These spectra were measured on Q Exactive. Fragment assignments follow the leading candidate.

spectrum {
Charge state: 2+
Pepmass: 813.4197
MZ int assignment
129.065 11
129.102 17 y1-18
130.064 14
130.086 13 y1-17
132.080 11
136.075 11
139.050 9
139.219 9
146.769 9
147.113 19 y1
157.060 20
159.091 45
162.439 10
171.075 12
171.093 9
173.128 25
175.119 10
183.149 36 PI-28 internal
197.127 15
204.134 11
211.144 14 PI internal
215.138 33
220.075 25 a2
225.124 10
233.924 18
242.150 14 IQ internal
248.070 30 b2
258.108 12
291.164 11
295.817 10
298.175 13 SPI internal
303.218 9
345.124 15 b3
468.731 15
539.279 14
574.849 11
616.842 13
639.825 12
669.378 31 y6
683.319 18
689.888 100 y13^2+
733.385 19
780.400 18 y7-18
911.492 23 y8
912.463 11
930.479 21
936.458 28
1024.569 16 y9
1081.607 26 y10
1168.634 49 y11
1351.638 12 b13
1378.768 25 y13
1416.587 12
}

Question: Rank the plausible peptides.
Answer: {"C(cam)SPISGLLESHGIQK": "99%"}

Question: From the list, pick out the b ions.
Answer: b2, b3 and b13.

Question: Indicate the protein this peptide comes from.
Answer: Centrosomal protein of 192 kDa (CEP192, Q8TEP8), residues 2335 to 2349.